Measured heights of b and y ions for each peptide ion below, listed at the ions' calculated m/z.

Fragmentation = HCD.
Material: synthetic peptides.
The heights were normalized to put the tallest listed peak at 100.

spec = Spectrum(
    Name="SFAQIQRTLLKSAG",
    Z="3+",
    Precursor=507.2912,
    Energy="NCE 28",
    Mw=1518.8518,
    ms2=[(234.108, 2, "y3"), (235.108, 23, "b2"), (306.145, 4, "b3"), (362.203, 5, "y4"), (423.264, 3, "y8^2"), (434.203, 2, "b4"), (475.287, 4, "y5"), (487.293, 9, "y9^2"), (543.835, 16, "y10^2"), (607.864, 22, "y11^2"), (643.383, 100, "y12^2"), (643.883, 61, "b11^2"), (716.917, 4, "y13^2")]
)

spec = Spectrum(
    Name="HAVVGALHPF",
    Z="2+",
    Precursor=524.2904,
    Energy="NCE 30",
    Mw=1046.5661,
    ms2=[(209.103, 50, "b2"), (263.139, 100, "y2"), (308.172, 14, "b3"), (393.224, 23, "b8^2"), (400.198, 9, "y3"), (407.240, 7, "b4"), (441.751, 3, "b9^2"), (464.262, 1, "b5"), (535.299, 12, "b6"), (641.341, 8, "y6"), (648.383, 41, "b7"), (740.409, 15, "y7"), (785.442, 29, "b8"), (839.477, 20, "y8"), (910.515, 11, "y9")]
)

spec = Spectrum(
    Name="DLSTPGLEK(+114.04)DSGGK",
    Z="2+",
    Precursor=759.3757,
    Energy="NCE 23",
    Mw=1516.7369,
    ms2=[(229.118, 19, "b2"), (261.156, 2, "y3"), (316.150, 6, "b3"), (348.188, 9, "y4"), (417.198, 6, "b4"), (463.215, 4, "y5"), (551.280, 85, "y10^2"), (601.804, 26, "y11^2"), (645.320, 26, "y12^2"), (684.356, 4, "b7"), (701.862, 6, "y13^2"), (705.353, 4, "y6"), (834.395, 8, "y7"), (1004.501, 7, "y9"), (1101.553, 100, "y10"), (1170.564, 7, "b10"), (1202.601, 7, "y11"), (1257.596, 5, "b11"), (1289.633, 8, "y12")]
)

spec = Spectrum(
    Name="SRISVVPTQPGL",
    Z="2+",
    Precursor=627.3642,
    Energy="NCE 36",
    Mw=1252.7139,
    ms2=[(132.102, 2, "y1"), (189.123, 9, "y2"), (244.140, 3, "b2"), (286.176, 100, "y3"), (414.235, 1, "y4"), (444.257, 2, "b4"), (543.325, 19, "b5"), (612.335, 3, "y6"), (642.393, 55, "b6"), (840.494, 11, "b8"), (968.552, 61, "b9"), (1122.627, 1, "b11")]
)

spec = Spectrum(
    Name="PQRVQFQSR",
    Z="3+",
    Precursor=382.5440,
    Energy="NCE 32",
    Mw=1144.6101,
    ms2=[(175.119, 11, "y1"), (191.614, 6, "b3^2"), (226.119, 3, "b2"), (241.148, 2, "b4^2"), (262.151, 11, "y2"), (305.177, 5, "b5^2"), (378.711, 1, "b6^2"), (382.220, 5, "b3"), (390.210, 13, "y3"), (460.757, 17, "y7^2"), (481.288, 3, "b4"), (524.786, 100, "y8^2"), (537.278, 17, "y4"), (609.347, 4, "b5"), (665.337, 6, "y5"), (764.405, 7, "y6")]
)

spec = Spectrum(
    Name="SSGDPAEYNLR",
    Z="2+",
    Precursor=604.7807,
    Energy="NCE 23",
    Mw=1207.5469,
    ms2=[(175.071, 20, "b2"), (175.119, 2, "y1"), (232.093, 4, "b3"), (288.203, 1, "y2"), (347.120, 57, "b4"), (402.246, 5, "y3"), (431.725, 78, "y7^2"), (444.173, 3, "b5"), (489.238, 6, "y8^2"), (515.210, 5, "b6"), (517.749, 6, "y9^2"), (561.265, 4, "y10^2"), (565.309, 17, "y4"), (644.252, 8, "b7"), (694.352, 11, "y5"), (765.389, 10, "y6"), (807.316, 3, "b8"), (862.442, 100, "y7"), (977.469, 5, "y8"), (1034.490, 18, "y9")]
)

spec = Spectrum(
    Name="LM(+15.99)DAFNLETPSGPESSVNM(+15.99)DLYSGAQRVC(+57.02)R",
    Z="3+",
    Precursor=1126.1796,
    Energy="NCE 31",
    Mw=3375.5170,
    ms2=[(175.119, 19, "y1"), (261.127, 29, "b2"), (335.150, 9, "y2"), (376.154, 74, "b3"), (423.722, 7, "y7^2"), (447.191, 40, "b4"), (467.238, 10, "y8^2"), (548.769, 10, "y9^2"), (594.259, 16, "b5"), (605.311, 16, "y10^2"), (662.825, 7, "y11^2"), (708.302, 28, "b6"), (793.364, 9, "y13^2"), (821.386, 10, "b7"), (886.414, 17, "y15^2"), (929.930, 16, "y16^2"), (1042.978, 10, "y18^2"), (1051.476, 7, "b9"), (1071.489, 14, "y19^2"), (1096.532, 9, "y9"), (1163.531, 100, "y21^2"), (1209.616, 41, "y10"), (1214.055, 47, "y22^2"), (1278.576, 31, "y23^2"), (1335.118, 17, "y24^2"), (1392.140, 12, "y25^2"), (1558.706, 9, "y28^2")]
)

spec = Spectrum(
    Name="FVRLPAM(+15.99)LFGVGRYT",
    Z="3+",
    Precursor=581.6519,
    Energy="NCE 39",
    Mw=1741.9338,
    ms2=[(247.144, 3, "b2"), (258.668, 2, "b4^2"), (283.129, 7, "y2"), (307.195, 11, "b5^2"), (342.713, 11, "b6^2"), (403.245, 15, "b3"), (416.231, 22, "b7^2"), (439.230, 2, "y3"), (472.773, 2, "b8^2"), (496.251, 29, "y4"), (516.329, 16, "b4"), (595.320, 14, "y5"), (613.382, 1, "b5"), (652.341, 100, "y6"), (684.419, 61, "b6"), (799.410, 38, "y7"), (831.455, 30, "b7"), (912.494, 11, "y8"), (944.539, 6, "b8")]
)

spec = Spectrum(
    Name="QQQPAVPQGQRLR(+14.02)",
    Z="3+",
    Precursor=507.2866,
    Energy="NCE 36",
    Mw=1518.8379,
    ms2=[(189.135, 11, "y1"), (257.124, 9, "b2"), (302.219, 2, "y2"), (322.204, 1, "y5^2"), (385.183, 2, "b3"), (386.233, 2, "y6^2"), (434.759, 56, "y7^2"), (484.293, 13, "y8^2"), (519.812, 18, "y9^2"), (568.338, 100, "y10^2"), (632.368, 12, "y11^2"), (868.511, 16, "y7"), (1038.617, 2, "y9")]
)